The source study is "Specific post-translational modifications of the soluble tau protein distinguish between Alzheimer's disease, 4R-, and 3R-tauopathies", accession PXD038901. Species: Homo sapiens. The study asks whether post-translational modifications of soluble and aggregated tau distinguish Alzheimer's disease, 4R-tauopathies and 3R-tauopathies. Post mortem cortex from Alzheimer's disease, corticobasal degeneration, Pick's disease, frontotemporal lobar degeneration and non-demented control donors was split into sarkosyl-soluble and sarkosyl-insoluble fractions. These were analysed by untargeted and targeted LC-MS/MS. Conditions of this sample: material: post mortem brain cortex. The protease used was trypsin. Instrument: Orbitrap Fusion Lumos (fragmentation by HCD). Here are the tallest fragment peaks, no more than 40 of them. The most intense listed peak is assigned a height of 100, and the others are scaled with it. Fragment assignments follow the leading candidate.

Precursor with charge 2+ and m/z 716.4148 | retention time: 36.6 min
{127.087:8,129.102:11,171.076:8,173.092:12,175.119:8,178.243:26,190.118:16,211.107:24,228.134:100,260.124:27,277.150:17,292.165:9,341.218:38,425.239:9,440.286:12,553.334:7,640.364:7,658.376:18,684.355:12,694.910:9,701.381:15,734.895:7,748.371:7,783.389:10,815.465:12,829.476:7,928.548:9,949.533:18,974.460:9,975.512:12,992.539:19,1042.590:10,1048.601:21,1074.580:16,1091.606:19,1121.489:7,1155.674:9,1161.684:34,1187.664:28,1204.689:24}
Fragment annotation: none made
Match: unknown
Measured neutral mass: 1430.815 Da